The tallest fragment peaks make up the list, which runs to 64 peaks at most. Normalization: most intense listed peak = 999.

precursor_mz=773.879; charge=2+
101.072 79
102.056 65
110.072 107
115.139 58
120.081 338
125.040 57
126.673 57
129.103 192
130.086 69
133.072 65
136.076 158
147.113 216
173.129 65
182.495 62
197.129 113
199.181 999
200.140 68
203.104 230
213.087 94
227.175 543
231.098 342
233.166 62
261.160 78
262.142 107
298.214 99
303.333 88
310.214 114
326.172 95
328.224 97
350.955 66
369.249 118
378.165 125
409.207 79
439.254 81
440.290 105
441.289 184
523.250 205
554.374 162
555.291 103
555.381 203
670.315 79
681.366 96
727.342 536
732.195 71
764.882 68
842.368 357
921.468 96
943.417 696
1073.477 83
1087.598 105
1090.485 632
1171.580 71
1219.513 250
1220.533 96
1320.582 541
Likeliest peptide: LLTEFTDGFNFDK
Match probability: 0.99
Monoisotopic mass: 1545.7351 Da
Bond coverage: 11 of 12
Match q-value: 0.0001
Order not fixed by the main ion series: none
Peak assignments: 102.056 = E immonium | 120.081 = F immonium | 129.103 = y1-H2O | 130.086 = y1-NH3 | 147.113 = y1 | 199.181 = a2 | 203.104 = int TE-CO | 213.087 = int TE-H2O | 227.175 = b2 | 231.098 = int TE | 262.142 = y2 | 310.214 = b3-H2O | 328.224 = b3 | 378.165 = int TEF | 409.207 = y3 | 439.254 = b4-H2O | 523.250 = y4 | 670.315 = y5 | 727.342 = y6 | 842.368 = y7 | 943.417 = y8 | 1090.485 = y9 | 1320.582 = y11

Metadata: Protein cleavage by trypsin. The method of fragmentation was HCD.